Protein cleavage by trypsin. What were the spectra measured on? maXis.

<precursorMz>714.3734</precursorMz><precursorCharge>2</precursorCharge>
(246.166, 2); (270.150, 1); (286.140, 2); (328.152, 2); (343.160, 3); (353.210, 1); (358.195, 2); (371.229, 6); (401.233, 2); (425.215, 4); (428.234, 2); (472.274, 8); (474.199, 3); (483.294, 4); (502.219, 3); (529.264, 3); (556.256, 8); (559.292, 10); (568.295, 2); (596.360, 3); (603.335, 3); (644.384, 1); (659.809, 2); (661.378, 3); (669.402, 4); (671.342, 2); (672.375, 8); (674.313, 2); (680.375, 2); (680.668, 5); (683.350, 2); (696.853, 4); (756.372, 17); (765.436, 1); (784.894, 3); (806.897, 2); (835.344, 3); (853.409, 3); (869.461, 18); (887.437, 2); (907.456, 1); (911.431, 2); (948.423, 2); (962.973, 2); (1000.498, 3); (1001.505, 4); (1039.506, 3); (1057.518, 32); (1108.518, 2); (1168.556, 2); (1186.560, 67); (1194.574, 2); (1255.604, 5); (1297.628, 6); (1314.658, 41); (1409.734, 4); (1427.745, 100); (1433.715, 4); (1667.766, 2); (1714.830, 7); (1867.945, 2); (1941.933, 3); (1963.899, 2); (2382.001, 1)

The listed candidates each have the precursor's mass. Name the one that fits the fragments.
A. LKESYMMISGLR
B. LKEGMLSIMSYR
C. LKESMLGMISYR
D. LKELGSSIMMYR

B
Matches among the b and y ions: 5 for A, 12 for B, 6 for C and 5 for D.

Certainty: high, 99%
Marked peaks:
  1427.745 precursor
  1186.560 y10
  1314.658 y11
  1057.518 y9
  869.461 y7
  756.372 y6
  559.292 b5
  556.256 y4
  672.375 b6
  1297.628 y11-NH3
  371.229 b3
  425.215 y3
  1001.505 y8 13C
  1039.506 y9-H2O
  1000.498 y8
  529.264 y9++
  1168.556 y10-H2O
  428.234 b8-NH3++
  644.384 a6
Likely interfering peptide: TPEVTC(cam)VVVDVSHEDPEVK, charge 3, m/z 713.68; its peaks: b3 328.152, y4 472.274, y7 853.409, b15 1667.766